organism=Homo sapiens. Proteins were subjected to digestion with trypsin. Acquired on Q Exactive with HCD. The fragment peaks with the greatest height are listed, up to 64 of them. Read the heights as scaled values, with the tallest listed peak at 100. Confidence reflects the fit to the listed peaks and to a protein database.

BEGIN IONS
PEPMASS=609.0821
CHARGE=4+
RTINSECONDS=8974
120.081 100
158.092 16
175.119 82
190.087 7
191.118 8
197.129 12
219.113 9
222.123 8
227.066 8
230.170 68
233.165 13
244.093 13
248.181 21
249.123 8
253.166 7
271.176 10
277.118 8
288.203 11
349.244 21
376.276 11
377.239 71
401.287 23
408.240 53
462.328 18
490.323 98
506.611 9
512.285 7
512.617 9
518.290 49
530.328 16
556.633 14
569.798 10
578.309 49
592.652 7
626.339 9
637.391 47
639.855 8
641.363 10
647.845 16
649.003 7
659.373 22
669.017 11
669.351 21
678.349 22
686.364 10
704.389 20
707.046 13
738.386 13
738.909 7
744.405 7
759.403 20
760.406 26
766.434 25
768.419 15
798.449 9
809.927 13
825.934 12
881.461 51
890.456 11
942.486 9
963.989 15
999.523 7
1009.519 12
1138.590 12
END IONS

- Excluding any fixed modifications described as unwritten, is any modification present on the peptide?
  Yes, the peptide bears a TMT 6/10/11-plex tag on the N-terminus.

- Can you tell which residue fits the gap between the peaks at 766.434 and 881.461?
  A residue mass of 115.027, that of aspartate (D), matches the observed gap of 115.027.

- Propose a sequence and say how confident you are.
  (tmt)-FIFEDQIRPQDREELLR, probability 0.99

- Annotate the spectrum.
    120.081 Imm-F
  158.092 y1-NH3
  175.119 y1
  230.170 intact tag
  244.093 DQ internal
  249.123 FE-CO internal
  271.176 y2-NH3
  277.118 FE internal
  288.203 y2
  349.244 a1
  377.239 b1
  401.287 y3
  408.240 y6++
  462.328 a2
  490.323 b2
  518.290 y12+++
  530.328 y4
  556.633 y13+++
  569.798 y9-NH3++
  578.309 y9++
  637.391 b3
  639.855 b8++
  641.363 y5-H2O
  647.845 y10-NH3++
  659.373 y5
  678.349 b14+++
  686.364 y16+++
  704.389 y11-NH3++
  766.434 b4
  768.419 y12-NH3++
  798.449 y6-NH3
  809.927 b11++
  825.934 y13-NH3++
  881.461 b5
  890.456 y14-NH3++
  963.989 y15-NH3++
  1009.519 b6
  1138.590 y9-NH3

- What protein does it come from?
  Band 3 anion transport protein (SLC4A1, P02730), residues 139 to 155.